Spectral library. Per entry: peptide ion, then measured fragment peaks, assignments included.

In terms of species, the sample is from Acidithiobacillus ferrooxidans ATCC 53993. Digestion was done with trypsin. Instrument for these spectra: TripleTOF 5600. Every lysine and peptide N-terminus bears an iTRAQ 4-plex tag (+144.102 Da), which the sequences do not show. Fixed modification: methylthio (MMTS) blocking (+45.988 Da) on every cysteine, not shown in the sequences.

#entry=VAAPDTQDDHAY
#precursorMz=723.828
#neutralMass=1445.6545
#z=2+
peak,Mass,Int.,assignment
1,1446.685,53,
2,1302.458,11,
3,1284.546,6,
4,1265.549,14,
5,1203.520,29,
6,1185.519,13,
7,1157.475,6,
8,1133.466,6,
9,1121.536,6,
10,1061.406,39,y9
11,1057.474,49,b9
12,951.372,14,
13,942.494,9,
14,934.399,9,
15,923.402,21,
16,880.305,11,
17,852.343,11,
18,849.362,17,
19,827.430,14,b7
20,809.309,23,
21,781.325,20,
22,773.302,9,
23,743.284,19,
24,715.346,11,
25,699.386,18,b6
26,694.223,12,
27,691.865,12,
28,672.242,26,internal-PDTQDD
29,628.281,11,
30,620.196,10,
31,598.326,33,b5
32,597.799,20,
33,574.735,12,
34,569.254,9,
35,557.224,17,
36,505.181,12,
37,424.203,11,
38,390.185,34,
39,386.254,100,b3
40,385.221,12,
41,368.130,15,
42,358.256,20,a3
43,342.148,11,
44,324.161,14,
45,315.217,25,b2
46,314.177,18,
47,244.179,14,b1
48,225.102,23,
49,216.189,25,
50,145.114,23,
$$$$
Confidence: high, 99%

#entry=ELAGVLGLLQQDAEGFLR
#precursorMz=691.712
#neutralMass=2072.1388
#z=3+
peak,Mass,Int.,assignment
1,1176.607,7,
2,1063.512,23,y9
3,1046.483,16,y9-NH3
4,1045.484,5,
5,1029.471,6,
6,935.454,25,y8
7,918.442,11,
8,897.551,12,b8
9,869.552,6,a8
10,807.395,24,y7
11,790.388,5,
12,784.463,44,b7
13,727.443,22,b6
14,714.410,5,
15,699.412,4,
16,697.354,4,
17,675.330,4,
18,621.326,11,y5
19,614.356,73,b5
20,613.341,4,
21,603.313,5,
22,596.341,4,
23,586.365,24,a5
24,555.263,4,
25,515.290,100,b4
26,511.281,4,
27,505.288,4,
28,497.283,4,b4-H2O
29,492.290,25,y4
30,487.296,4,a4
31,458.271,23,b3
32,454.251,5,
33,447.248,4,
34,440.228,6,
35,430.278,6,a3
36,426.160,6,
37,418.217,4,
38,409.190,4,
39,405.185,4,
40,390.277,5,
41,387.233,15,b2
42,373.132,3,internal-DAEG
43,372.187,3,
44,359.246,5,
45,355.122,10,
46,338.096,4,
47,334.140,4,internal-EGF
48,316.127,4,internal-EGF-H2O
49,298.123,4,
50,291.214,4,
51,288.203,4,y2
52,274.151,20,b1
53,271.178,6,y2-NH3
54,270.131,3,
55,258.109,4,internal-AEG
56,246.158,8,a1
57,242.145,5,
58,240.098,4,internal-AEG-H2O
59,228.140,4,
60,175.118,9,y1
61,158.092,4,y1-NH3
62,145.108,4,tag ion
63,136.077,4,
64,120.082,9,imm F
$$$$
Confidence: high, 99%

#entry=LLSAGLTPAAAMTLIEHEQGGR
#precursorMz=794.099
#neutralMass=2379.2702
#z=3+
peak,Mass,Int.,assignment
1,1587.949,100,
2,1580.777,45,y15
3,1569.901,28,
4,1483.735,22,y14
5,1443.859,91,
6,1414.718,18,
7,1412.696,21,y13
8,1399.801,20,
9,1342.825,67,
10,1341.660,33,y12
11,1270.624,46,y11
12,1241.746,40,
13,1194.527,22,
14,1142.693,99,
15,1139.582,80,y10
16,1124.625,21,
17,1102.559,32,
18,1071.643,75,
19,1038.535,56,y9
20,976.442,18,
21,970.602,40,
22,967.490,22,
23,925.445,59,y8
24,856.552,23,
25,845.479,21,
26,812.356,71,y7
27,807.414,24,
28,800.493,84,b7
29,782.477,46,b7-H2O
30,756.477,20,
31,743.472,33,
32,732.385,23,
33,728.340,25,
34,699.442,63,b6
35,683.318,47,y6
36,681.386,23,
37,673.384,19,
38,671.441,36,
39,666.296,19,y6-NH3
40,656.325,21,
41,586.366,89,b5
42,574.299,18,
43,543.294,25,
44,529.308,20,
45,525.248,23,
46,517.297,39,
47,511.313,38,
48,482.273,27,
49,458.305,36,b3
50,446.274,38,
51,440.293,29,b3-H2O
52,428.242,31,
53,418.252,29,
54,417.220,20,y4
55,402.244,20,
56,347.203,26,
57,292.162,22,
58,258.191,23,b1
59,246.156,28,
60,240.134,27,internal-PAA
61,218.159,27,
62,145.110,26,tag ion
63,136.075,21,
64,110.069,20,imm H
$$$$
Confidence: high, 99%

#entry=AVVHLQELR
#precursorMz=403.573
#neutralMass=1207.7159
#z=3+
peak,Mass,Int.,assignment
1,795.445,6,y6
2,658.381,33,y5
3,642.384,3,
4,571.358,8,
5,551.346,9,
6,551.339,7,b4
7,545.305,39,y4
8,544.276,5,
9,528.274,19,y4-NH3
10,527.289,7,y4-H2O
11,523.347,11,a4
12,523.333,4,
13,510.269,7,
14,503.296,4,
15,449.242,5,
16,442.308,10,
17,430.243,3,
18,420.250,9,
19,417.243,14,y3
20,414.277,86,b3
21,399.233,5,y3-H2O
22,386.287,21,a3
23,382.212,8,
24,371.274,8,
25,371.193,10,internal-LQE
26,343.245,3,
27,336.169,4,
28,315.214,100,b2
29,314.230,9,
30,308.156,4,
31,291.214,32,
32,288.203,36,y2
33,287.220,24,a2
34,284.157,5,
35,271.176,13,y2-NH3
36,267.158,4,
37,259.149,3,
38,258.195,8,
39,258.109,5,internal-QE
40,253.160,4,
41,251.147,4,internal-HL
42,246.170,5,
43,242.154,9,
44,241.081,3,
45,240.096,5,internal-QE-H2O
46,237.132,3,internal-VH
47,230.201,7,
48,230.112,5,internal-QE-CO
49,228.180,6,
50,223.158,4,
51,216.148,53,b1
52,215.139,7,
53,212.105,5,
54,195.081,3,
55,188.151,15,a1
56,175.120,24,y1
57,158.093,10,y1-NH3
58,145.112,22,
59,131.117,4,
60,120.080,5,
61,112.090,4,
62,110.073,79,imm H
63,102.060,3,
64,101.079,4,
$$$$
Confidence: high, 99%